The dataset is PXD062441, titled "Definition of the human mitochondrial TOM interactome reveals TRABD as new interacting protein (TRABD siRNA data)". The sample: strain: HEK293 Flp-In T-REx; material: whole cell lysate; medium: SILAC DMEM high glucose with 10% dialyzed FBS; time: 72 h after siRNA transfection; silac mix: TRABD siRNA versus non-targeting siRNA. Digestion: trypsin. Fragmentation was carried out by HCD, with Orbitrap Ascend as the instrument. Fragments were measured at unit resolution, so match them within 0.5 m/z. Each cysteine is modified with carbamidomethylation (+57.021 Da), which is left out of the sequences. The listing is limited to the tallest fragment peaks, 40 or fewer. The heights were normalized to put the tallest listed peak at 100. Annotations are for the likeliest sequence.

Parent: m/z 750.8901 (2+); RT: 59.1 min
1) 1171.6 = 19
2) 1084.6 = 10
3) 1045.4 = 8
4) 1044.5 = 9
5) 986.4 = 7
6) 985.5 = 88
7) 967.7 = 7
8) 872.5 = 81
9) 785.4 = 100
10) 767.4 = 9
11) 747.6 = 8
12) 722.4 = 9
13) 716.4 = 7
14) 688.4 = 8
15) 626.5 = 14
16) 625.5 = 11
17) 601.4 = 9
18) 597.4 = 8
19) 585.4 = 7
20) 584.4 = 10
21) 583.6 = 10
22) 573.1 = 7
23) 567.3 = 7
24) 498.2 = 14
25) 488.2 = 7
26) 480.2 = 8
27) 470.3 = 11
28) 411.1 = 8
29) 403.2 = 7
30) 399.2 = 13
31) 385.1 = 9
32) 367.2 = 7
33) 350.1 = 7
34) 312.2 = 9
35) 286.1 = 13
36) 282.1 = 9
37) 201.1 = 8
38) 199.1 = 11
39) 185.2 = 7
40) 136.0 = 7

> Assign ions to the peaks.
y1 at 185.2 | y5 at 688.4 | y6 at 785.4 | y7 at 872.5 | y8 at 985.5 | y9 at 1084.6 | y10 at 1171.6 | b2 at 201.1 | b7 at 716.4 | y6-H2O at 767.4 | b3-H2O at 312.2 | b4-H2O at 399.2 | b5-H2O at 498.2 | a5 at 488.2 | y8 iso1 at 986.4

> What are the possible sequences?
1. LSESVLSPPCFVR(+10) | 0.99

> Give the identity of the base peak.
The signal at m/z 785.4 corresponds to y6, namely the last 6 residues (PPCFVR), charge 1+.